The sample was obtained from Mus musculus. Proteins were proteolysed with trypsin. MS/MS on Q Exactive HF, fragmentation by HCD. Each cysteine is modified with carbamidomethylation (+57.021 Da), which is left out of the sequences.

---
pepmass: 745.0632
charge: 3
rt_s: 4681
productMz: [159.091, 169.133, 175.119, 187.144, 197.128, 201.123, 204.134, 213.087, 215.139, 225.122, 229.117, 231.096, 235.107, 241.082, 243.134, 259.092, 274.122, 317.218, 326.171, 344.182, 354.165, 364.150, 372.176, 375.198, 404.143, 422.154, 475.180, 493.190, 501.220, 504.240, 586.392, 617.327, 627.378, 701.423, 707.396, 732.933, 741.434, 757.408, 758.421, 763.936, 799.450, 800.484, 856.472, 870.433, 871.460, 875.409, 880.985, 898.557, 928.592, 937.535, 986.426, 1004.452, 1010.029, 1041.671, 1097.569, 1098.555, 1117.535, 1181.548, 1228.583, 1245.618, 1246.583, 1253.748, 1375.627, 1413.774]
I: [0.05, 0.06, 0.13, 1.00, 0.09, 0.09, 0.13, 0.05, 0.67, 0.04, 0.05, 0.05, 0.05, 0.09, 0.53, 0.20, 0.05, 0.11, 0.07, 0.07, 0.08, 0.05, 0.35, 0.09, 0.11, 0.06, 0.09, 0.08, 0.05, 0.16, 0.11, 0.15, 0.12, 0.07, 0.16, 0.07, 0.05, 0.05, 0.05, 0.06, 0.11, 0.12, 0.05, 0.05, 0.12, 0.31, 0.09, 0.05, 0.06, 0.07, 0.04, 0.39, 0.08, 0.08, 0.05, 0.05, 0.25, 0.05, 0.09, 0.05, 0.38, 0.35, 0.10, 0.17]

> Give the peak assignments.
204.13: y2 +GK; 317.22: y3 +L; 586.39: y6 +LGV; 701.42: y7 +D; 800.48: y8 +V; 928.59: y9 +K; 1041.67: y10 +L; 1253.75: y12 +PD; 627.38: y12²⁺; 1413.77: y13 +C; 707.40: y13²⁺; 763.94: y14²⁺ +I; 799.45: y15²⁺ +A; 880.99: y16²⁺ +Y; 1010.03: y18²⁺ +EE; 215.14: b2 +TI; 344.18: b3 +E; 197.13: b2-H2O; 326.17: b3-H2O; 187.14: a2; 201.12: int(DL-CO); 213.09: int(PD); 225.12: int(IE-H2O); 229.12: int(DL); 231.10: int(EE-CO); 235.11: int(YA); 241.08: int(EE-H2O); 243.13: int(IE); 259.09: int(EE); 274.12: int(IC); 354.17: int(IEE-H2O); 364.15: int(EYA); 372.18: int(IEE); 404.14: int(EEY-H2O); 422.15: int(EEY); 493.19: int(EEYA)

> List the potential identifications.
TIEEYAICPDLKVDLGVLGK
Reliability: 0.99
Runners-up: nothing close

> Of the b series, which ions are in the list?
b2 and b3.

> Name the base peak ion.
m/z 187.144 is a2: the first 2 residues (TI), charge 1+, minus CO.

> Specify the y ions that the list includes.
y2, y3, y6, y7, y8, y9, y10, y12, y13, y14, y15, y16 and y18.